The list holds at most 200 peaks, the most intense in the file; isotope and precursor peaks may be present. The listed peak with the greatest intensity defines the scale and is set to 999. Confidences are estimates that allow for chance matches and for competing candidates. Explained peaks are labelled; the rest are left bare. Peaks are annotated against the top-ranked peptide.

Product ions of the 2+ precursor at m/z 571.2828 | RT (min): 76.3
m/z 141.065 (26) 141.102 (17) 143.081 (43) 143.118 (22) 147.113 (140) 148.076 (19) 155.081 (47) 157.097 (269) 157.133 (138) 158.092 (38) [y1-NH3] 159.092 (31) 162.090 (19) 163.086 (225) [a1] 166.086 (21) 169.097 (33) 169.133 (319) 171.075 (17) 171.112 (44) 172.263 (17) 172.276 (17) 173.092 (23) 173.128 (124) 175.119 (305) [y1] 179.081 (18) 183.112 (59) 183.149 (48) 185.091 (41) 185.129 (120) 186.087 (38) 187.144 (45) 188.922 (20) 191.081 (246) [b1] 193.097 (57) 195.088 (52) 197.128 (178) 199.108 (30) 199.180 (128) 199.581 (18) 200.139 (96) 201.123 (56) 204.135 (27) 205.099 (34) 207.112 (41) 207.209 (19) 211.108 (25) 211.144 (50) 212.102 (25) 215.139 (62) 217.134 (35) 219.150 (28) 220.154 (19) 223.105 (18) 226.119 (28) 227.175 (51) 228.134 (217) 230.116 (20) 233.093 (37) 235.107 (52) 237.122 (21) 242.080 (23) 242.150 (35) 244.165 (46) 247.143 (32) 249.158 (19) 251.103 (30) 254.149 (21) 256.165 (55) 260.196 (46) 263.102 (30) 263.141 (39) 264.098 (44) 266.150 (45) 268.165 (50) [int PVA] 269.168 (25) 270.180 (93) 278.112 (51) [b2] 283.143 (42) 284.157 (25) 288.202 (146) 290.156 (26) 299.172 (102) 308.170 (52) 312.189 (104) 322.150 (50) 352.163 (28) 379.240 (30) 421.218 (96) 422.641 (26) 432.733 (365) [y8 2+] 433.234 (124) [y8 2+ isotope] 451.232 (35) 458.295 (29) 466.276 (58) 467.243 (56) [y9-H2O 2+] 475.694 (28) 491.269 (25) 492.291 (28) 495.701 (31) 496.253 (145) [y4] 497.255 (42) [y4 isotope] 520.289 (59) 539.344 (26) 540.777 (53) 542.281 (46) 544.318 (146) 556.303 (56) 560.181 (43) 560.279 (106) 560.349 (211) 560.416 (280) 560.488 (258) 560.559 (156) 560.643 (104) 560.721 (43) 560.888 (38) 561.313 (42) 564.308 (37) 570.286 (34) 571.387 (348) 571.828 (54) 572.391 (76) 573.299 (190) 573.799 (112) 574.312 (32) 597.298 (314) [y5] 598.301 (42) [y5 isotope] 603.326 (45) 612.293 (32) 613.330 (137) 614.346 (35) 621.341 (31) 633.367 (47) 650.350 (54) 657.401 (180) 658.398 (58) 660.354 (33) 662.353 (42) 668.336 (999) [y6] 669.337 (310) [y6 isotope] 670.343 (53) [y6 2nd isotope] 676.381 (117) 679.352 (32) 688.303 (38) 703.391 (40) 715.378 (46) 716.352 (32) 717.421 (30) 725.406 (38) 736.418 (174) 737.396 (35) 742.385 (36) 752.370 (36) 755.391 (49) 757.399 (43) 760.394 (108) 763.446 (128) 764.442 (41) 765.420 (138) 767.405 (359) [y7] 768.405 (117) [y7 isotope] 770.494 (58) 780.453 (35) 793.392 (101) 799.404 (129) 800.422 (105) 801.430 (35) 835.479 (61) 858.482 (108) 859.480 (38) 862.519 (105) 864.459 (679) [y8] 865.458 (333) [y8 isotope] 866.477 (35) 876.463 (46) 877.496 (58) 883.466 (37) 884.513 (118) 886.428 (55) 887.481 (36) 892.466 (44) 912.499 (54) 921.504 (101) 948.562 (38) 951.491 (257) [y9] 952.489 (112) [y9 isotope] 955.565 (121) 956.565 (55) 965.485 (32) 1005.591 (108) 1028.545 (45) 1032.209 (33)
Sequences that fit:
1. [Carbamyl]-FSPVATASYR (prob. 99%)
Mods: carbamylation on the N-terminus
Chemical formula: C51H76N14O16
Monoisotopic mass: 1140.5564 Da
Matched intensity: 32%
Bonds covered: 7 of 9
Species: Homo sapiens
Measured neutral mass: 1140.551 Da
Order taken from the database: A7-Y9

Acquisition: Sample source (organism): Homo sapiens. Sample conditions: strain: NB4; material: cells; medium: RPMI-1640; method: label-free nanoLC-MS/MS, Q Exactive, Top10 HCD. Cleavage enzyme: trypsin. The experiment used HCD for fragmentation.